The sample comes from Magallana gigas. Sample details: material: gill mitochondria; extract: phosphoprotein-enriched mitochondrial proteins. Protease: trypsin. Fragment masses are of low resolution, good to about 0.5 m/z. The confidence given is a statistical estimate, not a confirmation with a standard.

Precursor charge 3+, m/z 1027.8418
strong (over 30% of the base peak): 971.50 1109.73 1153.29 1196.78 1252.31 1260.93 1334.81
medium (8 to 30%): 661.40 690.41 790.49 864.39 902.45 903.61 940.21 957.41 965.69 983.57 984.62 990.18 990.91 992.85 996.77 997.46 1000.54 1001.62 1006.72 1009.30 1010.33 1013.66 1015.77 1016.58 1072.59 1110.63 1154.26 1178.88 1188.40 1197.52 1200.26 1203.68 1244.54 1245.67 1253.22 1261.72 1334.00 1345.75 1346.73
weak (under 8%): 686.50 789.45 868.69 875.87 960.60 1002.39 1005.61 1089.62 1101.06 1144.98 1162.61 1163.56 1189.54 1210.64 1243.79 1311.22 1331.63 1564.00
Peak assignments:
y5	661.40
b6	690.41
y6	789.45
b8	864.39
y15^2	875.87
y7	902.45
y7 isotope	903.61
y25^3	971.50
y8-H2O	983.57
y8	1001.62
b18^2	1005.61
y9	1072.59
b10	1089.62
y19^2	1109.73
y20^2	1153.29
y21^2	1196.78
y11	1244.54
b23-H2O^2	1245.67
y22^2	1260.93
b12	1331.63
y12	1345.75
y12 isotope	1346.73
What it could be:
- IGPFFQSSPQLENQYTGDAVLQSYVHR, probability 0.99
Monoisotopic mass: 3080.4992 Da